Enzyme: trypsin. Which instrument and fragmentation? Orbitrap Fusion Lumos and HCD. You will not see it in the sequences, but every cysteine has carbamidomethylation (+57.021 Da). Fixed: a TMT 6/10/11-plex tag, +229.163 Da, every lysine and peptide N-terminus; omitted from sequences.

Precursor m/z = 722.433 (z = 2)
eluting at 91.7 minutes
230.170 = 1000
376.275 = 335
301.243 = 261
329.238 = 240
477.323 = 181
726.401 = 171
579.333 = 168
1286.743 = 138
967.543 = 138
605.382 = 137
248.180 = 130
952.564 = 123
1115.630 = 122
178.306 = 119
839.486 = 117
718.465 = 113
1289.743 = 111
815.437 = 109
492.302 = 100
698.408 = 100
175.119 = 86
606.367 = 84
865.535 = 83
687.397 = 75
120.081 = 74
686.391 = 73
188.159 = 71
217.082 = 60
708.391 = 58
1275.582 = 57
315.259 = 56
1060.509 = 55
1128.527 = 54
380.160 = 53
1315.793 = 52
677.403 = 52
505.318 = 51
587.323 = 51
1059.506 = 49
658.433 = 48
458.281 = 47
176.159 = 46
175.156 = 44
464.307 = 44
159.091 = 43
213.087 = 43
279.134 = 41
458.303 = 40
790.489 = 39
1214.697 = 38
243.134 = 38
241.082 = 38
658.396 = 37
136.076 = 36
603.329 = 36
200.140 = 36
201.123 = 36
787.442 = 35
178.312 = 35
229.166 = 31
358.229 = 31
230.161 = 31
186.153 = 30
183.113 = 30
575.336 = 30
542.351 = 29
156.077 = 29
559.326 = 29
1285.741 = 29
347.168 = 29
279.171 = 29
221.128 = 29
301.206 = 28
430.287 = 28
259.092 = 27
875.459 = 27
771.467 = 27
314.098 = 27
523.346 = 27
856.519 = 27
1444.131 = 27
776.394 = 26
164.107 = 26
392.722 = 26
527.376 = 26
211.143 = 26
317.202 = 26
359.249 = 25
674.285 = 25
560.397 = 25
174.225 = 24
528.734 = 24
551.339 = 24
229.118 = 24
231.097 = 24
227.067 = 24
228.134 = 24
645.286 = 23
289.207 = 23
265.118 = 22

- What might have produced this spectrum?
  {"VYSFLQTK": "firm"}

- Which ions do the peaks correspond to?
  376.275 y1, 477.323 y2, 605.382 y3, 718.465 y4, 865.535 y5, 952.564 y6, 1115.630 y7, 329.238 b1, 492.302 b2, 579.333 b3, 726.401 b4, 839.486 b5, 967.543 b6, 359.249 y1-NH3, 708.391 b4-H2O, 301.243 a1, 464.307 a2, 551.339 a3, 698.408 a4, 120.081 immonium F, 136.076 immonium Y, 230.170 cleaved tag

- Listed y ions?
  y1, y2, y3, y4, y5, y6 and y7.